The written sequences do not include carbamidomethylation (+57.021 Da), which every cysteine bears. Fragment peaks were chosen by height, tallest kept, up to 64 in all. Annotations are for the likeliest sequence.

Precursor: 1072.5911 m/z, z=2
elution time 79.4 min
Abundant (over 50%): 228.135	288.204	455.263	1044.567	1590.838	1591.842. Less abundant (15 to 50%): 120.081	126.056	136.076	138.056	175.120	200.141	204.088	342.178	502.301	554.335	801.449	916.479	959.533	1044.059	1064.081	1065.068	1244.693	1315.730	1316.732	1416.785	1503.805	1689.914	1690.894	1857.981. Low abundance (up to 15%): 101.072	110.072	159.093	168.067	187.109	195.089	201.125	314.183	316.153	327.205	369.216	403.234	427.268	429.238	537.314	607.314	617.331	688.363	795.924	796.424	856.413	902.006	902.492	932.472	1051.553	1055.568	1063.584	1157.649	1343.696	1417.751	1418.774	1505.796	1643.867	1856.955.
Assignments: y1 +R = 175.120, y2 +L = 288.204, y3 +D = 403.234, y4 +V = 502.301, y5 +D = 617.331, y6 +A = 688.363, y7 +L = 801.449, y8 +D = 916.479, y9 +K = 1044.567, y10 +I = 1157.649, y11 +S = 1244.693, y12 +A = 1315.730, y13 +T = 1416.785, y14 +S = 1503.805, y15 +S = 1590.838, y15 2+ = 795.924, y16 +V = 1689.914, y17 2+ +L = 902.006, b2 +NL = 228.135, b3 +N = 342.178, b4 +L = 455.263, b5 +V = 554.335, b18 = 1856.955, b5-NH3 = 537.314, a2 = 200.141, a3 = 314.183, a4 = 427.268, precursor-H2O 2+ = 1063.584, precursor-NH3 2+ = 1064.081, internal-VS = 187.109, internal-SI = 201.125, internal-NLV = 327.205, y15 2+ M+1 = 796.424, y12 M+1 = 1316.732, y15 M+1 = 1591.842
Interpretation: NLNLVSSTASIKDLADVDLR
Reliability: high
Formula: C91H158N26O33; Precursor error: +8.9 ppm; Intensity explained: 69%; Backbone bonds with an ion: 18 of 19; Protein match: Rho GTPase-activating protein 35 (ARHGAP35, Q9NRY4); Protein positions: 764-783; Organism: Homo sapiens; Residues the ladder does not order: N1-L2

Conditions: The biological source of the sample is Homo sapiens. The sample: extract: whole proteome; method: triplex SILAC (light/medium/heavy), basic reversed-phase fractionation, Q Exactive; silac mix: light DMSO, medium lenalidomide 1 uM, heavy lenalidomide 10 uM; fraction: 14. Proteins were cut into peptides with trypsin. Fragmentation = HCD.